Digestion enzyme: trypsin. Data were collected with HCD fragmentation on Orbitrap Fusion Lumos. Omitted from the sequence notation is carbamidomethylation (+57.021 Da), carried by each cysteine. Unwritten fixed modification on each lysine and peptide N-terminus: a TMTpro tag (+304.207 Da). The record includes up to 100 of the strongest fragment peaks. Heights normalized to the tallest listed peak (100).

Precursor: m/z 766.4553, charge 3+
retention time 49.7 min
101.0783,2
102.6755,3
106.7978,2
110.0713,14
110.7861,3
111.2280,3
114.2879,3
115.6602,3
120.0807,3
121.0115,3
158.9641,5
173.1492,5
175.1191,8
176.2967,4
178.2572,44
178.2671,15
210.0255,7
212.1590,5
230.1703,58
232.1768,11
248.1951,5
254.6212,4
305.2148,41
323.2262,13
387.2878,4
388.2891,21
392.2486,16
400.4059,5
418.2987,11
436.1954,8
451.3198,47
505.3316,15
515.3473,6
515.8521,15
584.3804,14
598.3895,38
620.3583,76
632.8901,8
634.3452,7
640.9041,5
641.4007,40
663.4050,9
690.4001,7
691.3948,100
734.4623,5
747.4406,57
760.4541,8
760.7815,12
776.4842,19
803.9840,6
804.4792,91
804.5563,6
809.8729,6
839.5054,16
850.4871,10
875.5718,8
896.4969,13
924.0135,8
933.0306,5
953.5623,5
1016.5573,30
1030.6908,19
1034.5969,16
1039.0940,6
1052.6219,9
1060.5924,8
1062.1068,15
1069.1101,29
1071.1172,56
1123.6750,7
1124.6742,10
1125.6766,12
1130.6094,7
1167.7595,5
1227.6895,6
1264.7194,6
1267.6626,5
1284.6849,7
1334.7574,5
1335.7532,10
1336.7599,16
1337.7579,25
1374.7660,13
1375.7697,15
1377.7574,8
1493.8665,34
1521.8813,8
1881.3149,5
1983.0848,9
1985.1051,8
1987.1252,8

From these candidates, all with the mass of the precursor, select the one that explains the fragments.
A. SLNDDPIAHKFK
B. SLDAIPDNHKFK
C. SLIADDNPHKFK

SLDAIPDNHKFK, choice B.

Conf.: 0.99
Fragment ions:
mz,ion
110.0713,immonium H
120.0807,immonium F
305.2148,intact tag
392.2486,b1
451.3198,y1
505.3316,b2
515.8521,y3++
584.3804,y4++
598.3895,y2
620.3583,b3
632.8901,y5-NH3++
641.4007,y5++
663.4050,a4
690.4001,y6-NH3++
691.3948,b4
747.4406,y7++
760.4541,precursor-H2O+++
760.7815,precursor-NH3+++
776.4842,a5
803.9840,y8++
804.4792,b5
839.5054,y9++
850.4871,b10++
896.4969,internal PDNHK
924.0135,b11++
953.5623,y11++
1016.5573,b7
1030.6908,y3
1130.6094,b8
1167.7595,y4
1267.6626,b9
1493.8665,y7